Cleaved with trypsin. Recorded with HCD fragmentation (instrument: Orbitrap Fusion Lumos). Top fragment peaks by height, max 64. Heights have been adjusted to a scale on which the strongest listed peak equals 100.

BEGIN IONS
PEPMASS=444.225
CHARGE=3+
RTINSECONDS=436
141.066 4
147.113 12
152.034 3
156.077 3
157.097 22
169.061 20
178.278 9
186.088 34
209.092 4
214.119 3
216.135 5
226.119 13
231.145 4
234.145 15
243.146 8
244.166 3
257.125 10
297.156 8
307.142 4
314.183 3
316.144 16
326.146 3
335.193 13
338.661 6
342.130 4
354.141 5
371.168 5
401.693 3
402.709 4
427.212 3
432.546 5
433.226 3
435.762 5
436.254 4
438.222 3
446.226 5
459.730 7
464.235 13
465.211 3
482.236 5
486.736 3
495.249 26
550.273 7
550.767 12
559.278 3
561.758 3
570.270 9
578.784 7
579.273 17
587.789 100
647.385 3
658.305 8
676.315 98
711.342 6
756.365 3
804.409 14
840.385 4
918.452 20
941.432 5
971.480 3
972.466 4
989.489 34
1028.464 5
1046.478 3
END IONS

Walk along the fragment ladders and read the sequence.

The precursor ion (m/z 444.225, charge 3+) has a neutral mass of 1329.653 Da.

In the y series, reading runs from the C-terminus and begins at water plus a proton (19.018):
y1 147.113: +128.095 = K
y2 234.145: +87.032 = S
y3 335.193: +101.048 = T
y4 464.235: +129.042 = E
y6 676.315: +212.080 = tentatively D + P, order unknown
y7 804.409: +128.094 = K
y8 918.452: +114.043 = N
y9 989.489: +71.037 = A
Step from the final y ion to the whole peptide (MH+): 341.17 = a gap that this step does not resolve

b series, read from the N-terminus, beginning at a proton (1.007):
b ion 157.097: +156.090 = tentatively R, or G + V, order unknown
b ion 214.119: +57.022 = G

Between the cleavages of b 214.119 and y 989.489, by the precursor mass: 128.06 = Q

From these steps alone: [gap 156.090]GQANK[gap 212.080]ETSK.

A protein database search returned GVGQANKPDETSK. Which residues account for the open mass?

GV accounts for the 156.090 gap (calc. 156.090).
PD accounts for the 212.080 gap (calc. 212.080).
The peptide's calculated mass is 1329.652 Da.

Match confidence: very high, 99%
Labelled peaks: 587.79 [y11++] | 676.32 [y6] | 989.49 [y9] | 186.09 [internal GQ] | 495.25 [y9++] | 157.10 [b2] | 918.45 [y8] | 234.15 [y2] | 804.41 [y7] | 335.19 [y3] | 464.24 [y4] | 550.77 [y10-NH3++] | 147.11 [y1] | 257.13 [internal GQA] | 658.31 [y6-H2O] | 243.15 [internal NK] | 459.73 [y8++] | 578.78 [y11-H2O++] | 550.27 [y10-H2O++] | 338.66 [y6++] | 446.23 [y4-H2O] | 216.14 [y2-H2O] | 371.17 [internal GQAN] | 342.13 [internal PDE] | 402.71 [y7++] | 972.47 [y9-NH3] | 214.12 [b3] | 438.22 [precursor-H2O+++] | 314.18 [internal ANK] | 559.28 [y10++] | 486.74 [y9-NH3++] | 971.48 [y9-H2O]